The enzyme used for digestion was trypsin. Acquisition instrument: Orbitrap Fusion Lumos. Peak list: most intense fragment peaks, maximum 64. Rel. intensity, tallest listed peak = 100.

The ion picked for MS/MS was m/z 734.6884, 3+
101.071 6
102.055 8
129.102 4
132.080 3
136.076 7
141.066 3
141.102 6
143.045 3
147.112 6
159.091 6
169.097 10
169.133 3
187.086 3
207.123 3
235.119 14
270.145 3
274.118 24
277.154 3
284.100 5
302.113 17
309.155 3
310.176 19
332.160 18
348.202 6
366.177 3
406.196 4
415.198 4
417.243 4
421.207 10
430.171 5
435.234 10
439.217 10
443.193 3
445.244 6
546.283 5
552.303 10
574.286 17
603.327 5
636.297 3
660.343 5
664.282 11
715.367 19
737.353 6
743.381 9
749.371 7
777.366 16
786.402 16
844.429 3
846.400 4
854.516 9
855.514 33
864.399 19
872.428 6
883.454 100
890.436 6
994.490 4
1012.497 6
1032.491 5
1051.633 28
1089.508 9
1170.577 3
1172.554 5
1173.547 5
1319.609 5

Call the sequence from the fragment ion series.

From precursor m/z 734.6884 and charge 3+, the neutral mass comes to 2201.043 Da.

y ladder, read from the C-terminal end, beginning with water plus a proton (19.018):
y1 147.112: +128.094 = K
y2 310.176: +163.064 = Y
y3 439.217: +129.041 = E
y4 552.303: +113.086 = L/I
y5 715.367: +163.064 = Y
y6 786.402: +71.035 = A
y7 883.454: +97.052 = P
y8 1012.497: +129.043 = E
End of the y ladder to MH+: 1189.55 = a stretch of undetermined residues

Reading from the N-terminal end, the b series starts at a proton (1.007):
b2 302.113: +301.106 = possibly D + W (order not shown)
b3 430.171: +128.058 = Q
b5 664.282: +234.111 = possibly A + Y, or F + S, or H + P (order not shown)
b6 777.366: +113.084 = L/I
b7 864.399: +87.033 = S
b9 1032.491: +168.092 = possibly A + P (order not shown)
b10 1089.508: +57.017 = G
b12 1319.609: +230.101 = possibly E + T, or M + V (order not shown)

Across the two ladders, b 1089.508 to the complement of y 1012.497: 101.05 = T

So far the sequence reads [301.106]Q[234.111]LS[168.092]GTEPAYLEYK, with masses in place of the unread parts. I and L are not distinguished.

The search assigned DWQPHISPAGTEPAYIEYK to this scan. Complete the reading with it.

301.106 Da is DW, whose residues add up to 301.106.
234.111 Da is PH, whose residues add up to 234.112.
168.092 Da is PA, whose residues add up to 168.090.
Whole peptide: calculated 2201.043 Da, measured 2201.043.

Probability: 99%
Peak labels:
147.112,y1 +K
310.176,y2 +Y
439.217,y3 +E
552.303,y4 +I
715.367,y5 +Y
786.402,y6 +A
883.454,y7 +P
1012.497,y8 +E
302.113,b2 +DW
430.171,b3 +Q
664.282,b5 +PH
777.366,b6 +I
864.399,b7 +S
1032.491,b9 +PA
1089.508,b10 +G
1319.609,b12 +TE
129.102,y1-H2O
421.207,y3-H2O
994.490,y8-H2O
284.100,b2-H2O
1172.554,b11-H2O
274.118,a2
749.371,a6
141.102,internal PA-CO
169.097,internal PA
207.123,internal PH-CO
235.119,internal PH
277.154,internal YI
332.160,internal PAY
348.202,internal PHI
406.196,internal YIE
435.234,internal PHIS
445.244,internal PAYI
574.286,internal PAYIE
603.327,internal PHISPA
737.353,internal PAYIEY
101.071,imm. Q
102.055,imm. E
136.076,imm. Y
159.091,imm. W